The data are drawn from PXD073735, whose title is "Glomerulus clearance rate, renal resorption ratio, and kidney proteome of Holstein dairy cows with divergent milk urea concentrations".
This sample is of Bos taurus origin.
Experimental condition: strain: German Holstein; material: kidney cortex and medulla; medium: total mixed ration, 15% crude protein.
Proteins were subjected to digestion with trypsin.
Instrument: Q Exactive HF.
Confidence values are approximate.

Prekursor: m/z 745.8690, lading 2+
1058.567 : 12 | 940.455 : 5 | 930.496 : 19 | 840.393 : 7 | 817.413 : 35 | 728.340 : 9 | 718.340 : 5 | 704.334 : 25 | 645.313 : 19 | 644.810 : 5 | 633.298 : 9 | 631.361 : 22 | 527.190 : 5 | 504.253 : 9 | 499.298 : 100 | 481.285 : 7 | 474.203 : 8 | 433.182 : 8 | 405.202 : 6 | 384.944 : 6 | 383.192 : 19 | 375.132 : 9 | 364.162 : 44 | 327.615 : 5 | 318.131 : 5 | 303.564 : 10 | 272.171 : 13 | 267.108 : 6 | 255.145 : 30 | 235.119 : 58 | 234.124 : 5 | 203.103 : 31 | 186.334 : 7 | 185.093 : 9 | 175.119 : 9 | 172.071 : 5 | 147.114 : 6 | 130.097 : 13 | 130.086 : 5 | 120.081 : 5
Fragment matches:
175.119,y1
504.253,y4
633.298,y5
704.334,y6
817.413,y7
930.496,y8
1058.567,y9
172.071,b2
433.182,b4
120.081,imm. F
Candidates, best first:
1) GNNFQILAESQNR (99%)
Chemical formula: C62H99N21O22 | Intensity explained: 22% | Backbone bonds with an ion: 8 of 12 | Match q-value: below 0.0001 | Protein match: Low-density lipoprotein receptor-related protein 2 (LRP2, F1N6H1) | Position in protein: 412-424 | Order not fixed by the main ion series: G1-N2, N3-F4, S10-N12